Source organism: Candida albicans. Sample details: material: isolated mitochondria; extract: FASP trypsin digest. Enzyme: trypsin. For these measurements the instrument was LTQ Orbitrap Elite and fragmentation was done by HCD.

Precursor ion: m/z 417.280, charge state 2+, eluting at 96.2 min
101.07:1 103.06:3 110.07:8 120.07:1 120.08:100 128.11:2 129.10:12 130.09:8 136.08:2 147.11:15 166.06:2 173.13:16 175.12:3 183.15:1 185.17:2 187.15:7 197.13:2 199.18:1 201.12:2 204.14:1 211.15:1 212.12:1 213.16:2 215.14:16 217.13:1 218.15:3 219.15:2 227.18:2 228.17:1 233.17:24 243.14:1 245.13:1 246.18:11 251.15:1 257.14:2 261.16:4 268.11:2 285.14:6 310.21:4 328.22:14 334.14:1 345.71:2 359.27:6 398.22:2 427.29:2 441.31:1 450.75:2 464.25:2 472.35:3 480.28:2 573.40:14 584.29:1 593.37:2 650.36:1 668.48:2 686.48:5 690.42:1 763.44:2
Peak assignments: y1 = 147.11 | y2 = 246.18 | y3 = 359.27 | y4 = 472.35 | y5 = 573.40 | y6 = 686.48 | b2 = 261.16 | y1-H2O = 129.10 | y1-NH3 = 130.09 | y2-H2O = 228.17 | y6-H2O = 668.48 | a2 = 233.17 | int LV-CO = 185.17 | int LT-CO = 187.15 | int LT-H2O = 197.13 | int LL-CO = 199.18 | int LV = 213.16 | int LT = 215.14 | int LL = 227.18 | int LTL-H2O = 310.21 | int LTL = 328.22 | int TLLV = 427.29 | int LTLL = 441.31 | immonium F = 120.08
Possible peptides:
  FLTLLVK [99%]
Modified residues: none
Elemental formula: C42H72N8O9
Calculated monoisotopic mass: 832.5422 Da
Backbone bonds with an ion: 6 of 6